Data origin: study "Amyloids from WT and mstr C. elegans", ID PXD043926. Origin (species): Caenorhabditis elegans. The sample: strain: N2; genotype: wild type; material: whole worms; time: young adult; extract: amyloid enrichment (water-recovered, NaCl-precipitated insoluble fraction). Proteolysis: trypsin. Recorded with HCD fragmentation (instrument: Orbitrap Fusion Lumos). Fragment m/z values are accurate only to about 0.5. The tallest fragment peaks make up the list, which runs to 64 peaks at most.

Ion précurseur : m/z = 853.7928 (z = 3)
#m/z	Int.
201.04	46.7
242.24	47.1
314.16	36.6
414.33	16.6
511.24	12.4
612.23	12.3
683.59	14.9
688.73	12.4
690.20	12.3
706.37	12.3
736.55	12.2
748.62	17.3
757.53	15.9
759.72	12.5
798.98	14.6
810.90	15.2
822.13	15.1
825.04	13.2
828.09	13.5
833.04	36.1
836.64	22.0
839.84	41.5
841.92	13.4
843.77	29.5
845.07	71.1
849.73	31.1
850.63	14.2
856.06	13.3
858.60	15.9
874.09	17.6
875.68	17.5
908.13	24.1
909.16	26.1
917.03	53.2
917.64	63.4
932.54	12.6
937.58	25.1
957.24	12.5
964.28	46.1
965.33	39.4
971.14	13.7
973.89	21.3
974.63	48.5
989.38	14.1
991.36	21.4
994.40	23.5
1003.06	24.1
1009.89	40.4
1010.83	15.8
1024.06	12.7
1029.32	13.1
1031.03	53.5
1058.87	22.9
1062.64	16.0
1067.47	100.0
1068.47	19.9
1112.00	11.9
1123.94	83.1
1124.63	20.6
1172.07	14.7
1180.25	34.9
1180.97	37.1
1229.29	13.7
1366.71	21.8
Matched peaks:
y4: 511.24
y5 +T: 612.23
y12++: 690.20
y15++ +GVE: 833.04
y17++ +PA: 917.03
y18++ +N: 973.89
y19++ +A: 1009.89
y20++ +D: 1067.47
y21++ +L: 1123.94
y22++ +L: 1180.25
b2 +TV: 201.04
b3 +L: 314.16
b19++: 974.63
y17-H2O++: 908.13
Sequence: TVLLDANPAGVERGQNQIATHLNK, 99%
Modifications: none; Error: +0.0 ppm; Intensity explained: 34%; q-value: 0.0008; Residues whose order the peaks leave open: T1-V2, P8-A9, G10-E12, R13-A19, H21-K24